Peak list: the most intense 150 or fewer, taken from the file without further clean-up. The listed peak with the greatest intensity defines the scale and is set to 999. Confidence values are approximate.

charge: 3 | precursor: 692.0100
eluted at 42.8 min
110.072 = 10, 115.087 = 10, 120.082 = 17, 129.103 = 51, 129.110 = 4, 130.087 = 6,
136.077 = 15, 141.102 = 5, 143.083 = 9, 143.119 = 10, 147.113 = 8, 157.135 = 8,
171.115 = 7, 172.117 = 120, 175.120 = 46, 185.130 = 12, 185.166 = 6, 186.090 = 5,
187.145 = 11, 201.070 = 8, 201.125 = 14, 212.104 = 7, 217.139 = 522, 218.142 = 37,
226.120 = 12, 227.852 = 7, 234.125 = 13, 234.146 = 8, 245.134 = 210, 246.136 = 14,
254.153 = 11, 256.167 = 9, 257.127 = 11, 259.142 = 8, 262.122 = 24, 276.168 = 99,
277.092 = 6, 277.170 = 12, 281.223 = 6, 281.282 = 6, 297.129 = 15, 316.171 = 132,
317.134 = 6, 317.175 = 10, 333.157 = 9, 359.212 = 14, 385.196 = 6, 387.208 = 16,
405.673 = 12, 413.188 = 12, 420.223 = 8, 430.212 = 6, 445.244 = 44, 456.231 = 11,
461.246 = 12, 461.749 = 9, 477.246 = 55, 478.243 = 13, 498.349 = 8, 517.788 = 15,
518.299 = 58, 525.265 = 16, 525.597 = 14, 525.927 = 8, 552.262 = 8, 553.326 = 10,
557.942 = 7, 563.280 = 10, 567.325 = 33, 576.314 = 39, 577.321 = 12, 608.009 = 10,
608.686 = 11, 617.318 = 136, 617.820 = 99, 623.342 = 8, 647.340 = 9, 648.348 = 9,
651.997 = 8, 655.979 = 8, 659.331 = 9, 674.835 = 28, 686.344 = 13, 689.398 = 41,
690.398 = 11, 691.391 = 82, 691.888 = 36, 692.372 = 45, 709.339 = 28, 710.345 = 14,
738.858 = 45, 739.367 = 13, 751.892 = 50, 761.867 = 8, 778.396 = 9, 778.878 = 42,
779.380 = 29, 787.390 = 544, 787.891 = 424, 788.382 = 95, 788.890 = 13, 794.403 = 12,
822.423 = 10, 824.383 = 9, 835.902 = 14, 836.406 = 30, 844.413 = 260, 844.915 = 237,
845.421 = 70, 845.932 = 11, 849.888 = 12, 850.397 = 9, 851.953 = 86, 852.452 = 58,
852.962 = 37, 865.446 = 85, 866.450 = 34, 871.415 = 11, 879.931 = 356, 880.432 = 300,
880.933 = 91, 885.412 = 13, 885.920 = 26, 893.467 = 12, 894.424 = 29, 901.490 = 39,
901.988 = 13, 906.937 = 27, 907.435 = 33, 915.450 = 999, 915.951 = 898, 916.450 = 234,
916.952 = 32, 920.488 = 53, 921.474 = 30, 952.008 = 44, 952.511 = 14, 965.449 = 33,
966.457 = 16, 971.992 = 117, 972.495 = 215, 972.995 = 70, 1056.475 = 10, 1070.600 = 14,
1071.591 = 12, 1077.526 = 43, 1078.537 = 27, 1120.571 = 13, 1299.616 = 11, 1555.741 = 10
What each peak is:
mz,ion
175.120,y(1)
276.168,y(2)
518.299,y(4)
647.340,y(5)
794.403,y(6)
865.446,y(7)
1077.526,y(9)
617.318,y(10)++
674.835,y(11)++
738.858,y(12)++
787.390,y(13)++
844.413,y(14)++
879.931,y(15)++
915.450,y(16)++
971.992,y(17)++
245.134,b(2)
316.171,b(3)
387.208,b(4)
259.142,y(2)-NH3
778.878,y(13)-NH3++
835.902,y(14)-NH3++
871.415,y(15)-NH3++
906.937,y(16)-NH3++
709.339,b(7)-NH3
217.139,a(2)
359.212,a(4)
115.087,internal-AA-CO
143.083,internal-AA
157.135,internal-LA-CO
185.130,internal-LA
186.090,internal-AN
212.104,internal-NP
226.120,internal-PQ
256.167,internal-LAA
257.127,internal-AAN
461.246,internal-AFEL
120.082,immonium F
218.142,a(2) M+1
246.136,b(2) M+1
277.170,y(2) M+1
317.175,b(3) M+1
617.820,y(10)++ M+1
710.345,b(7)-NH3 M+1
779.380,y(13)-NH3++ M+1
787.891,y(13)++ M+1
844.915,y(14)++ M+1
845.421,y(14)++ M+2
866.450,y(7) M+1
880.432,y(15)++ M+1
880.933,y(15)++ M+2
907.435,y(16)-NH3++ M+1
915.951,y(16)++ M+1
916.450,y(16)++ M+2
916.952,y(16)++ M+3
972.495,y(17)++ M+1
972.995,y(17)++ M+2
1078.537,y(9) M+1
Call: MLAANPQDRPDAFELETR
Probability correct: 99%
Mods: none
Molecular formula: C88H140N26O30S
Monoisotopic mass: 2072.9949 Da
Precursor error: +6.4 ppm
Share of listed intensity explained: 79%
Bond coverage: 15 of 17
Protein match: Serine/threonine-protein kinase 35 (STK35, Q8TDR2)
Species: Homo sapiens
Measured neutral mass: 2073.008 Da
Stretches of unproven order: P10-D11, L15-E16

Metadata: The material is from Homo sapiens. Fragmentation technique: HCD.